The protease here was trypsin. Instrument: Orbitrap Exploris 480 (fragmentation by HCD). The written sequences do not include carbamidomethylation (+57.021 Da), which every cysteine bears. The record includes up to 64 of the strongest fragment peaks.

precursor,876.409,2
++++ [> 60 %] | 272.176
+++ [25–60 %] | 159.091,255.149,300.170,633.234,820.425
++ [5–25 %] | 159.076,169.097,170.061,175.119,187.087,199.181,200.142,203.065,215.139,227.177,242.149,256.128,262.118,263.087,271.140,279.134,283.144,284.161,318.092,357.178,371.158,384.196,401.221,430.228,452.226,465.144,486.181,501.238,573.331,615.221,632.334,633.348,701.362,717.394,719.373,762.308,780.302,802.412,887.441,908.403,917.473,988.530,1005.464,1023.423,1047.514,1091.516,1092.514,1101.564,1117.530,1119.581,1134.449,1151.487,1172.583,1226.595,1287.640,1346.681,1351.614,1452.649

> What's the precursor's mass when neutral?
1750.803 Da, obtained as 2 × (m/z − 1.00728).

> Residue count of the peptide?
Residues: 15.

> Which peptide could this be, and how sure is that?
WLTSLQDKFPASDDE
Certainty: 99%
Not ruled out: n/a

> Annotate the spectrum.
263.087 y2 | 465.144 y4 | 633.234 y6 | 780.302 y7 | 908.403 y8 | 1023.423 y9 | 1151.487 y10 | 1351.614 y12 | 1452.649 y13 | 300.170 b2 | 401.221 b3 | 1119.581 b9 | 615.221 y6-H2O | 1134.449 y10-NH3 | 1101.564 b9-H2O | 272.176 a2 | 159.076 int AS | 169.097 int PA | 203.065 int SD | 215.139 int LT | 242.149 int LQ | 256.128 int PAS | 318.092 int SDD | 357.178 int LQD | 371.158 int PASD | 430.228 int TSLQ | 486.181 int PASDD | 159.091 W immonium